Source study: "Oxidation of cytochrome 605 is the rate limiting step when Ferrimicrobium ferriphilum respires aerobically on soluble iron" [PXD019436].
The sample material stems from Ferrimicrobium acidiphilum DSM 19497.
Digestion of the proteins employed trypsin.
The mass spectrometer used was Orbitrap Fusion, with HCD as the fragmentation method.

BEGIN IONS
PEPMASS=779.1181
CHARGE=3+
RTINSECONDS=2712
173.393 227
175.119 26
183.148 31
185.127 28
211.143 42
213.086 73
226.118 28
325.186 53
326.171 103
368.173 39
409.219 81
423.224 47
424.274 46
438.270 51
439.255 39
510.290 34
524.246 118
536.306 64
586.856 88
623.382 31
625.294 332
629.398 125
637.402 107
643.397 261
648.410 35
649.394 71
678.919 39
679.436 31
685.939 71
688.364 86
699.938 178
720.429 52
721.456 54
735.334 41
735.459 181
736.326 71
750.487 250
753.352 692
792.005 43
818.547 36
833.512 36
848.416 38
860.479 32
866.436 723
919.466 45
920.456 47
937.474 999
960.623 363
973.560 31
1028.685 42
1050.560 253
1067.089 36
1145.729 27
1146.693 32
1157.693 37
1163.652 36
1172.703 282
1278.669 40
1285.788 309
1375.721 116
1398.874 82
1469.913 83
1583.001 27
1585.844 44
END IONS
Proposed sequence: AKLPQVLPLPDLIAIQTDSFR (prob. 99%)
Monoisotopic mass: 2334.3311 Da
Share of listed intensity explained: 86%
Protein match: DNA-directed RNA polymerase subunit beta (rpoB, A0A0D8FWV3)
Neutral mass: 2334.332 Da
Cleavage: one end was not made by the enzyme
Stretches of unproven order: A1-V6, S19-F20
Labelled peaks: 175.119 y1, 183.148 internal LP-CO, 185.127 internal IA, 211.143 internal LP, 213.086 internal PD, 226.118 internal PQ, 325.186 internal PQV, 326.171 internal LPD, 368.173 y6-H2O 2+, 409.219 y3, 423.224 internal PLPD, 424.274 b8 2+, 438.270 internal LPQV, 439.255 internal LPDL, 510.290 internal PDLIA, 524.246 y4, 536.306 internal PLPDL, 586.856 b11 2+, 625.294 y5, 637.402 b6, 643.397 b12 2+, 648.410 internal PQVLPL, 649.394 internal PLPDLI, 688.364 y12 2+, 699.938 b13 2+, 735.459 b14 2+, 736.326 y6-NH3, 750.487 b7, 753.352 y6, 792.005 b15 2+, 866.436 y7, 919.466 y8-H2O, 937.474 y8, 960.623 b9, 1050.560 y9, 1163.652 y10, 1172.703 b11, 1278.669 y11, 1285.788 b12, 1375.721 y12, 1398.874 b13, 1469.913 b14, 1583.001 b15